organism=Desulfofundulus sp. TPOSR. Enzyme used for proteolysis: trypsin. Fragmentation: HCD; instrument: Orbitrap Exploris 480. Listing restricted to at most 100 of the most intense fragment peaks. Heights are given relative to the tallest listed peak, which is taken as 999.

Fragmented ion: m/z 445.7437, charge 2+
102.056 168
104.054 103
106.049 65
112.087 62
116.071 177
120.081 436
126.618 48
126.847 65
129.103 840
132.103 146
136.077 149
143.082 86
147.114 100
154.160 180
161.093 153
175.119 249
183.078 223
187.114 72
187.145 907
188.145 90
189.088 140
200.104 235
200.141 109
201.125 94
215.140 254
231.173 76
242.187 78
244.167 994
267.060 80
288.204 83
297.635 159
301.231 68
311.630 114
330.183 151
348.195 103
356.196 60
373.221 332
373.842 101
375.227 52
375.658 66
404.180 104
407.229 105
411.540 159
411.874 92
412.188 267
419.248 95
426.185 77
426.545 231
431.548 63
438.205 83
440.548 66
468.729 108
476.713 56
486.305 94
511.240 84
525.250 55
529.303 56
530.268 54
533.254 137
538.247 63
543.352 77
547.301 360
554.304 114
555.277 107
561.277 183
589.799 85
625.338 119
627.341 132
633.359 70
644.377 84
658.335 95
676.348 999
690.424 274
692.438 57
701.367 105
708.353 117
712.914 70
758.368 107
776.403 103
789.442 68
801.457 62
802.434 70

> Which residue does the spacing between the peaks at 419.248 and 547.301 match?
The separation is 128.053, consistent with glutamine (Q) at residue mass 128.059.

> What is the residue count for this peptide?
It contains 7 residues.

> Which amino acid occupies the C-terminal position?
Arginine, symbol R.

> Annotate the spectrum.
immonium E = 102.056; immonium M = 104.054; immonium R-NH3 = 112.087; y1 = 175.119; a2 = 187.145; b2 = 215.140; y2 = 288.204; y3 = 419.248; y4-NH3 = 530.268; y4 = 547.301; y5-H2O = 658.335; y5 = 676.348; y6 = 789.442

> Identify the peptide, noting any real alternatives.
TLEQMLR (99%)

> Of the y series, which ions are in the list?
y1, y2, y3, y4, y5 and y6.